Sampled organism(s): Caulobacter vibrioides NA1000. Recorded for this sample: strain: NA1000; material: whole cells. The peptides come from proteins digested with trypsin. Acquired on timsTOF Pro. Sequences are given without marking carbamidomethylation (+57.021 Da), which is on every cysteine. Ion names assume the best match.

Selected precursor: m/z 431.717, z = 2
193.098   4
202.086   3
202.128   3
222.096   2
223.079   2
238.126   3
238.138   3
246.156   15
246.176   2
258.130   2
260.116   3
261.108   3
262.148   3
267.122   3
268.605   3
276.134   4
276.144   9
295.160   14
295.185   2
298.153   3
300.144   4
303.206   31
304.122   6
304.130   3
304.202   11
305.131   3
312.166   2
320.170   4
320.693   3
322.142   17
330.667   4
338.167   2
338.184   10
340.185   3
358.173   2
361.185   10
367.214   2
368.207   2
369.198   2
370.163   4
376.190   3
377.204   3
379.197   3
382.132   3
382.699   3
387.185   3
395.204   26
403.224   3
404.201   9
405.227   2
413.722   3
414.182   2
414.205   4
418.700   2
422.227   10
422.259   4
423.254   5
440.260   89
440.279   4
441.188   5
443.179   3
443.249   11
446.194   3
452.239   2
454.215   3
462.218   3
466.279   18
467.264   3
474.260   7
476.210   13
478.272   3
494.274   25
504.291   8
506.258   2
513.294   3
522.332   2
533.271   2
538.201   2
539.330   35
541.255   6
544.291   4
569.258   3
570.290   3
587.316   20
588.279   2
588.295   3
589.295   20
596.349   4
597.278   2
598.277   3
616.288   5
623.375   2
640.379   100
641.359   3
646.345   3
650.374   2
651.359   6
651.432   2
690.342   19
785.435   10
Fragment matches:
- 246.156: y2
- 361.185: y3
- 476.210: y4
- 589.295: y5
- 690.342: y6
Rank 1: TATLDDAR
Posterior probability: 90%
Modified residues: none | Formula: C34H59N11O15 | Monoisotopic mass: 861.4192 Da | Bond coverage: 5 of 7 | Neutral mass: 861.419 Da
Probably mixed in: GYTVHGVK [z=2] - y3 303.206, b3 322.142, y4 440.260, y5 539.330, y6 640.379